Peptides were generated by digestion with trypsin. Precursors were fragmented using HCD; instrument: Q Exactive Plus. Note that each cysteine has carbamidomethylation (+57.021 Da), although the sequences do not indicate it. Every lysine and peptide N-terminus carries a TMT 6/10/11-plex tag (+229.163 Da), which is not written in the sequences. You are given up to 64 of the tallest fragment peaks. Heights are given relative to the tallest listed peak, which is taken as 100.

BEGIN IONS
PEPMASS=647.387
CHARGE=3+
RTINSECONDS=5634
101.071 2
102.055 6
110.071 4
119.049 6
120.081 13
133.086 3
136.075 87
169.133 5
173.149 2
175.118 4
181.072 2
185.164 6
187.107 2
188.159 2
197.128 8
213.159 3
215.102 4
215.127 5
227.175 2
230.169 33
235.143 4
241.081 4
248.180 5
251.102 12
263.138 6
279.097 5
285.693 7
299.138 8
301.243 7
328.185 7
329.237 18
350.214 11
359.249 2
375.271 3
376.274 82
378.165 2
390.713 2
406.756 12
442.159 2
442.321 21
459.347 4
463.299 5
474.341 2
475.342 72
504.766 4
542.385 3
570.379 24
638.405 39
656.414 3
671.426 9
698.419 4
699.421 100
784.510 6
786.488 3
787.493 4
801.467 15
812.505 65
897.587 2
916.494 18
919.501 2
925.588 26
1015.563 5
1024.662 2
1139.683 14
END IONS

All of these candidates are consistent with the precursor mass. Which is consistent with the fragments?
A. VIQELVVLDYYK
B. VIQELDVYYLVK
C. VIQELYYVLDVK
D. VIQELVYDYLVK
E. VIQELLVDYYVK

Answer: E (VIQELLVDYYVK). Tally of matched b and y ions: 6 for A, 7 for B, 7 for C, 7 for D and 14 for E.

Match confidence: very high
Peak annotations: 101.071 (Q immonium), 102.055 (E immonium), 136.075 (Y immonium), 185.164 (internal-LV-CO), 187.107 (internal-VD-CO), 213.159 (internal-LV), 215.102 (internal-VD), 227.175 (internal-LL), 230.169 (tag ion), 235.143 (internal-YV-CO), 251.102 (internal-DY-CO), 263.138 (internal-YV), 279.097 (internal-DY), 301.243 (a1), 328.185 (internal-LVD), 329.237 (b1), 359.249 (y1-NH3), 376.274 (y1), 378.165 (internal-VDY), 442.159 (internal-DYY), 442.321 (b2), 475.342 (y2), 542.385 (a3), 570.379 (b3), 638.405 (y3), 671.426 (a4), 699.421 (b4), 784.510 (a5), 801.467 (y4), 812.505 (b5), 916.494 (y5), 925.588 (b6), 1015.563 (y6), 1024.662 (b7), 1139.683 (b8)